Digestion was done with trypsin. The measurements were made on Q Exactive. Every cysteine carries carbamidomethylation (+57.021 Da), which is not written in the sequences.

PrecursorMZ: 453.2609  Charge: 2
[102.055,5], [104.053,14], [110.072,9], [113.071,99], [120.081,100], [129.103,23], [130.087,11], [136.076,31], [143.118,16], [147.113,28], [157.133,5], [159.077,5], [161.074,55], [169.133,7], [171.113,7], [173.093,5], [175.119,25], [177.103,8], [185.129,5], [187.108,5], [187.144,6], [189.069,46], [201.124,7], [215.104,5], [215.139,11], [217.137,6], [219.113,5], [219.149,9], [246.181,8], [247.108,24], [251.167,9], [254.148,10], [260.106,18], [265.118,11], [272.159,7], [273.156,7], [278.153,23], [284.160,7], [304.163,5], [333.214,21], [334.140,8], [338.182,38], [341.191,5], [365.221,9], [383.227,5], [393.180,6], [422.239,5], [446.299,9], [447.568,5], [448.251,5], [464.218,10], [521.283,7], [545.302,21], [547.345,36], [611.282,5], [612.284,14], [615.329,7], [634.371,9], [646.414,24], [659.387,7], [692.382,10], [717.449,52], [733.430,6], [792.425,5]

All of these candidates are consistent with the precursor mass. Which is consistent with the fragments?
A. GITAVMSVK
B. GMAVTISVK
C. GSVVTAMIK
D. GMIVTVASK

B fits best. Matches among the b and y ions: 6 for A, 9 for B, 1 for C and 3 for D.

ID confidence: near certain
Matched peaks: immonium M (104.053) | y1-H2O+ (129.103) | y1-NH3+ (130.087) | y1+ (147.113) | a2+ (161.074) | b2+ (189.069) | y4-NH3++ (215.139) | y2+ (246.181) | internal AVT-H2O (254.148) | b3+ (260.106) | internal AVT (272.159) | y3+ (333.214) | y4+ (446.299) | y5+ (547.345) | y6+ (646.414) | y7+ (717.449)